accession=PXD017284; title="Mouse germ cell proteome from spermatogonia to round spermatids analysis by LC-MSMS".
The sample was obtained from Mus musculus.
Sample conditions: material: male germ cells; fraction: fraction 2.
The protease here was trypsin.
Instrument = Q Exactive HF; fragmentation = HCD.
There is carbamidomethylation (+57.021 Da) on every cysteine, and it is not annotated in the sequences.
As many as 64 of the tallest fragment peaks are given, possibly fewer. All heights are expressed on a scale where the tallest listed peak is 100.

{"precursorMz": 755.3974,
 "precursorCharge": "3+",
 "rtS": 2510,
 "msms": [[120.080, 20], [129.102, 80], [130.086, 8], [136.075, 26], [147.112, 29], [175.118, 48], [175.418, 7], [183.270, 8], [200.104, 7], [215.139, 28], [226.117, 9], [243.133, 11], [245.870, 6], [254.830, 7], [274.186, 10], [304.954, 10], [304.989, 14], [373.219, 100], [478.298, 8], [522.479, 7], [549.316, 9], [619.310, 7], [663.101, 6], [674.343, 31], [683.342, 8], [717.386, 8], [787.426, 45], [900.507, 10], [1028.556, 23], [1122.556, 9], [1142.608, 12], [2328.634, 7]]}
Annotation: 175.118 is y1 +R | 373.219 is y3 +PT | 674.343 is y6 +SVD | 787.426 is y7 +L | 900.507 is y8 +L | 1028.556 is y9 +Q | 1142.608 is y10 +N | 243.133 is b2 +LE | 215.139 is a2
Call: LEKDKEELHNQLLSVDPTR
Assignment confidence: very likely, 90%
Modified residues: none | Molecular formula: C97H162N28O34 | Monoisotopic mass: 2263.1808 Da | Source protein: Centrosomal protein of 83 kDa (Cep83, Q9D5R3) | Residues: 178-196 | Species: Mus musculus | Observed mass: 2263.170 Da